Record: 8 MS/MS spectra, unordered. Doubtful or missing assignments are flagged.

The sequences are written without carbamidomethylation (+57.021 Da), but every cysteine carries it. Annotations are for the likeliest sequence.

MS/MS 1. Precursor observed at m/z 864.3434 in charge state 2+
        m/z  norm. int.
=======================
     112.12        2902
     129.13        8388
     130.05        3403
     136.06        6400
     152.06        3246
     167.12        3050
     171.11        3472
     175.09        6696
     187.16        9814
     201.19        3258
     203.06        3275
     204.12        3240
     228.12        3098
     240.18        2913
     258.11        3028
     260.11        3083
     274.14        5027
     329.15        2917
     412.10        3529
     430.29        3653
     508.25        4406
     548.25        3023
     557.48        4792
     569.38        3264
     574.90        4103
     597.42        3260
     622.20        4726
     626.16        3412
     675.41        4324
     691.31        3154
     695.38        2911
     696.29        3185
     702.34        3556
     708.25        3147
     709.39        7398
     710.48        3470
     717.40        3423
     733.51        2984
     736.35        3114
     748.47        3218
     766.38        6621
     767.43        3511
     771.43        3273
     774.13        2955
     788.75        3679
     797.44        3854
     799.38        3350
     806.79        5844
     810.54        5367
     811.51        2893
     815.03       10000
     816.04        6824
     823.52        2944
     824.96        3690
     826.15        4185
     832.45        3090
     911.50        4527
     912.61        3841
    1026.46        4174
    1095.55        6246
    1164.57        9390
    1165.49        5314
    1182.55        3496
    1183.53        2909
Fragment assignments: 175.09 y1 or a2, 203.06 b2, 260.11 b3, 274.14 y2, 329.15 b4-18, 508.25 y4, 597.42 y10^2, 622.20 y5, 691.31 y12^2 or y6-18, 709.39 y6, 710.48 y6 13C, 815.03 precursor-98^2, 911.50 y8, 1026.46 y9, 1095.55 y10-98, 1182.55 y11-98, 1183.53 y11-98 13C
Putative IDs:
1. SDGSTSS[Phospho]DTTSNSFVR	70%
2. SDGSTS[Phospho]SDTTSNSFVR	10%
3. SDGS[Phospho]TSSDTTSNSFVR	10%
The doubt is over which residue is modified.

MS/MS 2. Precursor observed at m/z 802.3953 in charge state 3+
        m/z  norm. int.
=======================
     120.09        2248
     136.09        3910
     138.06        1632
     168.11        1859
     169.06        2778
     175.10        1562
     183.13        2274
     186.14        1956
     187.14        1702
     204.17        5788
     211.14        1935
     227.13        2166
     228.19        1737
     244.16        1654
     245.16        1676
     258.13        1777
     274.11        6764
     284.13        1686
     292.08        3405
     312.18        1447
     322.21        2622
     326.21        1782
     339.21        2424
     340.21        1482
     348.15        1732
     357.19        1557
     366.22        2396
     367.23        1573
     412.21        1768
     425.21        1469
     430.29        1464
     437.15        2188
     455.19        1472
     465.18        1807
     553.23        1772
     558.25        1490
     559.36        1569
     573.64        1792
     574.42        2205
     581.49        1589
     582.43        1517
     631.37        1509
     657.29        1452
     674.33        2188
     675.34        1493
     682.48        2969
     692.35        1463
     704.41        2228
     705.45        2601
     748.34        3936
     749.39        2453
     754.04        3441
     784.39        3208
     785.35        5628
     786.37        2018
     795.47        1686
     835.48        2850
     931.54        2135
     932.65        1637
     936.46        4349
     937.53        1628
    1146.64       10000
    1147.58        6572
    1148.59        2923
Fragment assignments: 120.09 immonium F, 175.10 y1, 322.21 y2, 326.21 y5^2, 348.15 b3-18, 366.22 b3, 437.15 y3 or a4, 465.18 b4, 581.49 b11-98^2, 692.35 b7-98, 748.34 y6, 749.39 y6 13C, 835.48 y7, 936.46 y8, 937.53 y8 13C, 1146.64 y10, 1147.58 y10 13C
Putative IDs:
1. ST[Phospho]PVPEVVQELPLTSPVDDFR	65%
2. S[Phospho]TPVPEVVQELPLTSPVDDFR	30%
The doubt is over which residue is modified.

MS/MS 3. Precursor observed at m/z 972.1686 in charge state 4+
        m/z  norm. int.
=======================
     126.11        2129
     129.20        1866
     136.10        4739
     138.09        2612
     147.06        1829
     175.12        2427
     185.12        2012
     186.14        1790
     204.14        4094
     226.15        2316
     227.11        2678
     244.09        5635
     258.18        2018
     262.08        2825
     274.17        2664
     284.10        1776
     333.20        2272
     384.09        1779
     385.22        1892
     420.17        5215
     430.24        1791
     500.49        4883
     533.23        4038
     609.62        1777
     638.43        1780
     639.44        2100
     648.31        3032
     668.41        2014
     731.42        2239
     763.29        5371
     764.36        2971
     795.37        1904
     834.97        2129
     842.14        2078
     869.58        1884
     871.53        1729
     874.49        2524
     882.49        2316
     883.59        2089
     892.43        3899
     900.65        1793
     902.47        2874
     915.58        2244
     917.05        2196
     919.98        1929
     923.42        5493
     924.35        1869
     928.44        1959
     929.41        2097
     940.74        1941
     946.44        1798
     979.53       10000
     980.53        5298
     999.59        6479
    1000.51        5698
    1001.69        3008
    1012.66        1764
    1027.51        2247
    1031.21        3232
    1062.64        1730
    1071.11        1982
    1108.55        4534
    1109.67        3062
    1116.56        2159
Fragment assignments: no assignments
Putative IDs: unassigned

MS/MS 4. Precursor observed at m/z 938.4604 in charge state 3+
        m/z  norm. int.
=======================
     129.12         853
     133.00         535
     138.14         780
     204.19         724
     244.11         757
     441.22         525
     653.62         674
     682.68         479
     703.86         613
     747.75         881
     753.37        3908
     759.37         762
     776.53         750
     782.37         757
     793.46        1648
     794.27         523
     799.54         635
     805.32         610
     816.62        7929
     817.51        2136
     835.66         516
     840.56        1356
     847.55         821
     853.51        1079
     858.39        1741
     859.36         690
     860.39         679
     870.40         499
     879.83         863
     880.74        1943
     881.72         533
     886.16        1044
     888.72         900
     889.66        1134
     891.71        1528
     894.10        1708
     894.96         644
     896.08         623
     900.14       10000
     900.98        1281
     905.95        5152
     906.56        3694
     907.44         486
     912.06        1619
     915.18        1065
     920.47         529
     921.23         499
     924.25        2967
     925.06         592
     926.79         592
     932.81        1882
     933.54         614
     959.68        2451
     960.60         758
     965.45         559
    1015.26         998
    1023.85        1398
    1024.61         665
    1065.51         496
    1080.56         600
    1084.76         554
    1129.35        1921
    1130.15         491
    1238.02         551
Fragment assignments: no assignments
Putative IDs: unknown

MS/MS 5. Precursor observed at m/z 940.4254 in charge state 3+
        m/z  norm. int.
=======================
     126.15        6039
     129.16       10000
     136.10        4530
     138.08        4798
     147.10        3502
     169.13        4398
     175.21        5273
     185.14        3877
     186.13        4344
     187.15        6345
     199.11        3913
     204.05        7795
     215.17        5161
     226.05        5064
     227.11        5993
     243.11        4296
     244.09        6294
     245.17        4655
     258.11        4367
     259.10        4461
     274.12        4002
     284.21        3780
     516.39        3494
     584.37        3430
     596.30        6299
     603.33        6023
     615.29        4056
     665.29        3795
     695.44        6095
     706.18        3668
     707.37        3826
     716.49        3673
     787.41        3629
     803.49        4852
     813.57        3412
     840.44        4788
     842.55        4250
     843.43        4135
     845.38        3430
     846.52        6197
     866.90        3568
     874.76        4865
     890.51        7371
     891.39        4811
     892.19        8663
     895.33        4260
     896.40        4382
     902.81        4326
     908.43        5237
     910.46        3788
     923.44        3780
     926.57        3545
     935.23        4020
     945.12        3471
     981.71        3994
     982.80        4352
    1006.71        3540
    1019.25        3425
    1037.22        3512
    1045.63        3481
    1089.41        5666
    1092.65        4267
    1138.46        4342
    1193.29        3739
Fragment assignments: 175.21 y1, 187.15 a2, 215.17 b2, 274.12 a3, 516.39 y4, 603.33 y5, 716.49 y6, 803.49 y7, 866.90 y15^2, 890.51 y8, 891.39 y8 13C, 923.44 y16^2, 1092.65 y10, 1138.46 y21^2
Putative IDs:
1. LTSNQSQGSALDKS[Phospho]DDSDSSLSEVLR	60%
2. LTSNQSQGSALDKSDDS[Phospho]DSSLSEVLR	20%
3. LTSNQSQGS[Phospho]ALDKSDDSDSSLSEVLR	15%
The doubt is over which residue is modified.

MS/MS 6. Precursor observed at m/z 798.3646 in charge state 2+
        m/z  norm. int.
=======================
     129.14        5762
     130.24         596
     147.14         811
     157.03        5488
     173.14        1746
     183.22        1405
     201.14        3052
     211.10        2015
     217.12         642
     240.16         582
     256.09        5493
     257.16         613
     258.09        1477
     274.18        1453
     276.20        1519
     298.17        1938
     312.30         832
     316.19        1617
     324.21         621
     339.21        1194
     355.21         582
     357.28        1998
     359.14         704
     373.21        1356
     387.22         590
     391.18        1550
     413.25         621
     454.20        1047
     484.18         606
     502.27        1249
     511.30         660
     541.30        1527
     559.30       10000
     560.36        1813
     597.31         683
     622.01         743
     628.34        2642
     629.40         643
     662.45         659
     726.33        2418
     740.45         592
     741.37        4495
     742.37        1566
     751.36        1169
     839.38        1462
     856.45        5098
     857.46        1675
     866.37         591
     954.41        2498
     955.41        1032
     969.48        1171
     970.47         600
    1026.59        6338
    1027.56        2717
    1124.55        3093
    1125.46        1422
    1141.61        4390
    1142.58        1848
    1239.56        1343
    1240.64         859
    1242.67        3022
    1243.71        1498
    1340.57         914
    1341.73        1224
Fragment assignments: no assignments
Putative IDs: unidentified

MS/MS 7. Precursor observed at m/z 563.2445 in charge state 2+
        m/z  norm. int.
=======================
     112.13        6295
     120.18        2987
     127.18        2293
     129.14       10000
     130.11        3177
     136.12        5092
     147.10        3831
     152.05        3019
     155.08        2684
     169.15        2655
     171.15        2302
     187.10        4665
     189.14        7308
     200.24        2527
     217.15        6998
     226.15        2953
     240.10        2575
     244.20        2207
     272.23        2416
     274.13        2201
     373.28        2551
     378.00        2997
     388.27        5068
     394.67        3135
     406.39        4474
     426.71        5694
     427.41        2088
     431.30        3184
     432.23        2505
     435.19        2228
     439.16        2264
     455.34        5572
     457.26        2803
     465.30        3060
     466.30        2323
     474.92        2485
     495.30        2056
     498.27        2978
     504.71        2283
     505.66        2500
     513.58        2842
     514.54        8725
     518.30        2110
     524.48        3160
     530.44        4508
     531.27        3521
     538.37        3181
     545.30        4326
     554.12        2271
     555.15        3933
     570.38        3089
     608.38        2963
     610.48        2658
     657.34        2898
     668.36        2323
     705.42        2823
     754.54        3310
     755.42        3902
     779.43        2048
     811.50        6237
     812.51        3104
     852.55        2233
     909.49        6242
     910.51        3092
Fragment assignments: 129.14 y1-18, 147.10 y1, 189.14 a2, 217.15 b2, 274.13 b3, 388.27 y4, 406.39 y9-98^2, 426.71 y8^2, 455.34 y9^2, 457.26 y5-98, 514.54 precursor-98^2, 555.15 y5, 570.38 y6-98, 657.34 y7-98, 668.36 y6, 754.54 y8-98, 755.42 y7, 811.50 y9-98, 812.51 y9-98 13C, 852.55 y8, 909.49 y9, 910.51 y9 13C
Putative IDs:
1. SEGPSLS[Phospho]PSGK	98%

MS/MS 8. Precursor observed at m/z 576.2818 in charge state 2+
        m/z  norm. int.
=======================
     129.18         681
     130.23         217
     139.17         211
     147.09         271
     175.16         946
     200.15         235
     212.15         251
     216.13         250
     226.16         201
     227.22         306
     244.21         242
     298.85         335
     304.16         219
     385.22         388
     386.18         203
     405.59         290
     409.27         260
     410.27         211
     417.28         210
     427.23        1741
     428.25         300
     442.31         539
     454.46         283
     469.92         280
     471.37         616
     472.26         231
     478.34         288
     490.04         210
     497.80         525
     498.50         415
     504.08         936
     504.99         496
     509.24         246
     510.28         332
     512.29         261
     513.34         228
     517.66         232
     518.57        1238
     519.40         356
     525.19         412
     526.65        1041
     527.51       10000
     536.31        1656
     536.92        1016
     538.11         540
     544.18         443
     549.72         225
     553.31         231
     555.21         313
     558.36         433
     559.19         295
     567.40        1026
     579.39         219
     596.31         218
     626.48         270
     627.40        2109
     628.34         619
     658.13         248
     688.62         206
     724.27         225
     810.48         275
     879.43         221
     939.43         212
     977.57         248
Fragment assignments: no assignments
Putative IDs: no confident match

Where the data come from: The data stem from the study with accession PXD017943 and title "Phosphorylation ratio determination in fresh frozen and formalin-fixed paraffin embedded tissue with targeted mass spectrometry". organism=Homo sapiens. Acquisition instrument: Orbitrap Fusion Lumos. Fragments were measured at unit resolution, so match them within 0.5 m/z.